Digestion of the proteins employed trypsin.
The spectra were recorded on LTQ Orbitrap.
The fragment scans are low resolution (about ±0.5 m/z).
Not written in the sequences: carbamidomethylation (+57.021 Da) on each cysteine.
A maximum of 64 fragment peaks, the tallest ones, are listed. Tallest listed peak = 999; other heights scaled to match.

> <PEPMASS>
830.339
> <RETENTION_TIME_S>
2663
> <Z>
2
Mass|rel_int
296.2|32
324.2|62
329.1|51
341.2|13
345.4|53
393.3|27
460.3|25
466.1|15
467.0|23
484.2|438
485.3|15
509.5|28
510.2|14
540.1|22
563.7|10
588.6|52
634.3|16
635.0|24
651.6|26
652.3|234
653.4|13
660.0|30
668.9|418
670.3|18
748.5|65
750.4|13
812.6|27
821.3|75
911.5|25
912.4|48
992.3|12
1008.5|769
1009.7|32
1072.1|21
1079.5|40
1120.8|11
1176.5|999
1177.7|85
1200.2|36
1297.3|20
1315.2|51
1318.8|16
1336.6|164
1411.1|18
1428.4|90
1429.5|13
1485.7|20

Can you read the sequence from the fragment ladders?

Neutral mass 1658.663 Da (precursor m/z 830.339, 2+).

y ions in order from the C-terminus, measured from water plus a proton (19.018):
y(n) 345.4: +326.4 = a gap consistent with Y + Y
y(n) 460.3: +114.9 = D
y(n) 748.5: +288.2 = a gap that may be C(+57.02) + K/Q (this step gives no order)
y(n) 911.5: +163.0 = Y
y(n) 1008.5: +97.0 = P
y(n) 1079.5: +71.0 = A
y(n) 1176.5: +97.0 = P
y(n) 1336.6: +160.1 = C(+57.02)
From the last y ion to the intact peptide (MH+): 323.1 = a gap that may be C(+57.02) + Y, or H + W (this step gives no order)

b ladder as read from the N-terminus, with a proton (1.007) as the base:
b2 324.2: +323.2 = a gap that may be C(+57.02) + Y, or H + W (this step gives no order)
b3 484.2: +160.0 = C(+57.02)
b5 652.3: +168.1 = a gap that may be A + P (this step gives no order)
b7 912.4: +260.1 = a gap that may be E + M, or F + L/I, or L/I + M(+15.99), or P + Y (this step gives no order)
b(n) 1428.4: +516.0 = a gap that this step does not resolve
b(n) 1485.7: +57.3 = G
What is left from the last b ion to MH+ less water: 156.0 = R

Between the cleavages of b 1428.4 and y 345.4, by the precursor mass: 113.1 = L/I

From these steps alone: <323.2>CPAPY<288.2>DLGR. L stands for leucine or isoleucine, which have the same mass.

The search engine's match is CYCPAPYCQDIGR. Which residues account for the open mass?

323.2 = C[Carbamidomethyl]Y (calculated 323.094)
288.2 = C[Carbamidomethyl]Q (calculated 288.089)
Whole peptide: calculated 1658.664 Da, measured 1658.663.

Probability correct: 0.99
Labelled peaks:
ion	m/z
y10	1176.5
y8	1008.5
b3	484.2
y11++	668.9
b5	652.3
y11	1336.6
b11	1428.4
y10 isotope	1177.7
parent-H2O++	821.3
y6	748.5
b2	324.2
y3	345.4
b7	912.4
y9	1079.5
y8 isotope	1009.7
a2	296.2
y11-H2O++	660.0
y4	460.3
y7	911.5
b12	1485.7
b5-H2O	634.3
b3 isotope	485.3
b5 isotope	653.4
b11 isotope	1429.5